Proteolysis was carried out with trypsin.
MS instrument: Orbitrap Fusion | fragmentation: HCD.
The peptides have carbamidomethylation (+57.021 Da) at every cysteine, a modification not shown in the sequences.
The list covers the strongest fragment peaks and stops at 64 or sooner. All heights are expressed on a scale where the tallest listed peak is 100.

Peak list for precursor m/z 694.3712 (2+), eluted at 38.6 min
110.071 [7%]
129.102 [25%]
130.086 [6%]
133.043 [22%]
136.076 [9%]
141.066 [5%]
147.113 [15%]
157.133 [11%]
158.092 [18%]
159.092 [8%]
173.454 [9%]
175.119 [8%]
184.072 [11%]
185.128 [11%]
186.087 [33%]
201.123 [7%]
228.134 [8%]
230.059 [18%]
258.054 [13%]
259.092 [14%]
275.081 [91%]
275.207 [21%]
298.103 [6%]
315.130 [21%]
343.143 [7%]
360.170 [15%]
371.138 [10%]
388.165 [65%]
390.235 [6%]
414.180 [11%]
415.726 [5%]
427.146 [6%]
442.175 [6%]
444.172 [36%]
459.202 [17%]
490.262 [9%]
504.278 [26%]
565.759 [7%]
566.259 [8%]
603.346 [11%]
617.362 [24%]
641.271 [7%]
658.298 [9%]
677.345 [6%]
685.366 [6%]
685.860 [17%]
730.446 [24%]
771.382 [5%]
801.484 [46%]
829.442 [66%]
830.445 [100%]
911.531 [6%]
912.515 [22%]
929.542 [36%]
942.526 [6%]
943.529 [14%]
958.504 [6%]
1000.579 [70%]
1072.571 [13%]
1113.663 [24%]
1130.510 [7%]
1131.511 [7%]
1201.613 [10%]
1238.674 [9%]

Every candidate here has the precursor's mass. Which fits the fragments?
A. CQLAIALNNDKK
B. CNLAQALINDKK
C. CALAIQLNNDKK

The answer is CNLAQALINDKK, option B. Matched ions (b and y): 4 for A, 15 for B and 4 for C.

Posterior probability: 99%
Fragment assignments:
mz,ion
147.113,y1
275.207,y2
390.235,y3
504.278,y4
617.362,y5
730.446,y6
801.484,y7
929.542,y8
1000.579,y9
1113.663,y10
275.081,b2
388.165,b3
459.202,b4
658.298,b6
771.382,b7
129.102,y1-H2O
130.086,y1-NH3
911.531,y8-H2O
912.515,y8-NH3
258.054,b2-NH3
371.138,b3-NH3
442.175,b4-NH3
641.271,b6-NH3
133.043,a1
360.170,a3
685.366,precursor-H2O(2+)
685.860,precursor-NH3(2+)
157.133,int. LA-CO
185.128,int. LA
228.134,int. NL